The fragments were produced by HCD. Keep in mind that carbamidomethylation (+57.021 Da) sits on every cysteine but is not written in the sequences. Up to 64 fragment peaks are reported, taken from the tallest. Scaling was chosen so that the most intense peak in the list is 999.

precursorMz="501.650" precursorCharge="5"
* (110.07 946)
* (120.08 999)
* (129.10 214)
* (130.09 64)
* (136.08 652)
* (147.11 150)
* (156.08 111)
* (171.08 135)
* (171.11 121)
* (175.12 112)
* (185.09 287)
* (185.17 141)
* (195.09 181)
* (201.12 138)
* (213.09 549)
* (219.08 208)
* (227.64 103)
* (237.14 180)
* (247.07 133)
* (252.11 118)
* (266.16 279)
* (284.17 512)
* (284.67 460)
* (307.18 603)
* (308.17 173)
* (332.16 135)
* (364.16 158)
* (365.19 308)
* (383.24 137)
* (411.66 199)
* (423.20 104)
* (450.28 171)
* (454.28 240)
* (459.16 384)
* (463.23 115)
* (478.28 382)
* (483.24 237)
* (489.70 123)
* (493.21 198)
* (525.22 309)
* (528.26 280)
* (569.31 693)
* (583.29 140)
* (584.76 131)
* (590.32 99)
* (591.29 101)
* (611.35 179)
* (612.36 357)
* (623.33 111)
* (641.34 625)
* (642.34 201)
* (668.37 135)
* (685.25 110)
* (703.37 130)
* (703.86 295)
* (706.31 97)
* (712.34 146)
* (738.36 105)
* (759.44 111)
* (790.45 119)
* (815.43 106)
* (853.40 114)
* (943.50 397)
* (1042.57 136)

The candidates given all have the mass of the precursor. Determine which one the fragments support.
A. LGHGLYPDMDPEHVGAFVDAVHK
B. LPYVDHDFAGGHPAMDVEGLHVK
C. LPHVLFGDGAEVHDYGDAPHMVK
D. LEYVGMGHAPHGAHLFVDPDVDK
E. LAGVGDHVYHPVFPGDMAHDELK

Candidate A, LGHGLYPDMDPEHVGAFVDAVHK. How many b and y ions does each candidate match? 17 for A, 2 for B, 1 for C, 2 for D and 2 for E.

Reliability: 0.99
Ion assignments:
ion	m/z
Imm-F	120.08
Imm-H	110.07
y5	569.31
Imm-Y	136.08
b6	641.34
internal PD	213.09
y2	284.17
y9	943.50
internal PDMD	459.16
b5	478.28
b4	365.19
internal PD-CO	185.09
y2-H2O	266.16
y4	454.28
y1-H2O	129.10
internal DM-CO	219.08
internal GH	195.09
internal HV	237.14
b3	308.17
a5	450.28
internal PEH	364.16
y1	147.11
y3	383.24
y10	1042.57
y6	668.37
internal DM	247.07
y13 2+	703.37
b2	171.11
internal GHG	252.11
internal PEHV	463.23
b6-H2O	623.33
internal PDMDPE	685.25
y7	815.43
internal EHVG	423.20
y4 2+	227.64
internal PEHVGA	591.29
y11 2+	590.32
y1-NH3	130.09